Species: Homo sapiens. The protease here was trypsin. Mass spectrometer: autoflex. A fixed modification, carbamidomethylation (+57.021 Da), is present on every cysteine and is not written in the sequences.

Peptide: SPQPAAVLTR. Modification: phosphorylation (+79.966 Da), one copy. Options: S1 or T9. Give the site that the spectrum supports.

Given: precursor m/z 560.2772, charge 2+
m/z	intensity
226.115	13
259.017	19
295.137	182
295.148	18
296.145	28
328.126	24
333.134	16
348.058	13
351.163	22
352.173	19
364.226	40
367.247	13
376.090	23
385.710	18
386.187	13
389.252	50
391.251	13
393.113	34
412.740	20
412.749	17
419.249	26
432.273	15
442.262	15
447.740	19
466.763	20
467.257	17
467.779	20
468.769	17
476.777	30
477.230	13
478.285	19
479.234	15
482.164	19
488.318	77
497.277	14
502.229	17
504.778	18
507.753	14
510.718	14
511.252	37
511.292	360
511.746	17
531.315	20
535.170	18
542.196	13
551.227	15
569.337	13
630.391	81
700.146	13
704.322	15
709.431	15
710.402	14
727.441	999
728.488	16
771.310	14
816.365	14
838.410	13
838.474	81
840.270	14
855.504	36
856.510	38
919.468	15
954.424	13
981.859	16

The peptide is S(+79.97)PQPAAVLTR, with the modification on S1. The ion evidence from y4+ at 488.318, y6+ at 630.391 and y7+ at 727.441 matches a modified S1 and not a modification on T9.

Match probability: 99%
Explained peaks:
727.44 → y7+
511.29 → parent-H3PO4++
295.14 → b3-H3PO4+
838.47 → y8-NH3+
630.39 → y6+
488.32 → y4+
389.25 → y3+
364.23 → y7++
856.51 → y8+ isotope
855.50 → y8+
393.11 → b3+
476.78 → y9++
419.25 → y8-H2O++
376.09 → b3-NH3+
467.78 → y9-H2O++
709.43 → y7-H2O+